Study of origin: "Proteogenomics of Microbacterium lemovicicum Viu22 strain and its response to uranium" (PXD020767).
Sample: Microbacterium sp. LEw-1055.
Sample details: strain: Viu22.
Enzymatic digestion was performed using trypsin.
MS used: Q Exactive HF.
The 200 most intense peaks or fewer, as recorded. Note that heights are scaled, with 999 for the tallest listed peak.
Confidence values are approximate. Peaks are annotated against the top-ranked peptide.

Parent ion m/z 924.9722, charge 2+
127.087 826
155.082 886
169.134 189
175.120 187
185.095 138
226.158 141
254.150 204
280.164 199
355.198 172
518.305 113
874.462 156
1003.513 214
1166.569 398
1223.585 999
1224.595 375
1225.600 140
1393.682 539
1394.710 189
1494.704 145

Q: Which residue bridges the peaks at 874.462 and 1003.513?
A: Observed difference: 129.051. Matching residue: glutamate (E). Residue mass: 129.043.

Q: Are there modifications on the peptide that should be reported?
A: None.

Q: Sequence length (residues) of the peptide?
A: Residue count: 18.

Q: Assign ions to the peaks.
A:
127.087	a2
155.082	b2
175.120	y1
226.158	a3
254.150	b3
355.198	b4
874.462	y8
1003.513	y9
1166.569	y10
1223.585	y11
1224.595	y11+i
1225.600	y11+2i

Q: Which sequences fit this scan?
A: GPVTTGLGYEEAGVTLER (confidence 0.99)

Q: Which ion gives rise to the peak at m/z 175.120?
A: m/z 175.120, ion y1, the last residue (R), charge 1+.